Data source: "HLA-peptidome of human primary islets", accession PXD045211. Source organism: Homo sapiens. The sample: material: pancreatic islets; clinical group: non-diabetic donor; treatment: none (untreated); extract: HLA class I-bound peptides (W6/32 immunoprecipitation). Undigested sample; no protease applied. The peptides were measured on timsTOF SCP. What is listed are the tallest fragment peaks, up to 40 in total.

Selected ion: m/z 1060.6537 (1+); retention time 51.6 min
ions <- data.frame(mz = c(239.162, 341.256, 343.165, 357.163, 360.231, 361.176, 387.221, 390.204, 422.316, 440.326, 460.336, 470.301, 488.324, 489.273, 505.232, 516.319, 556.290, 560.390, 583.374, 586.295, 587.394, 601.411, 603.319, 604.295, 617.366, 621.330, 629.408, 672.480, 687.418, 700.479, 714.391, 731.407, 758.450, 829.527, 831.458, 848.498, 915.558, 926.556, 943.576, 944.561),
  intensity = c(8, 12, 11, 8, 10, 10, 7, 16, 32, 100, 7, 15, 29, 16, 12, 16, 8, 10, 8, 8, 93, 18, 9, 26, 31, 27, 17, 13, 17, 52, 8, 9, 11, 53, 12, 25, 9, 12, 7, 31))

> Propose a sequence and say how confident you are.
{"VLKVFLENV": "99%"}

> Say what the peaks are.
[(341.256, "b3"), (343.165, "y3-H2O"), (360.231, "internal-VFL"), (361.176, "y3"), (390.204, "internal-FLE"), (422.316, "b4-H2O"), (440.326, "b4"), (488.324, "internal-LKVF"), (489.273, "internal-VFLE"), (587.394, "b5"), (603.319, "y5-H2O"), (604.295, "y5-NH3"), (621.330, "y5"), (672.480, "a6"), (700.479, "b6"), (829.527, "b7"), (831.458, "y7-NH3"), (848.498, "y7"), (926.556, "b8-NH3"), (943.576, "b8"), (944.561, "y8-NH3")]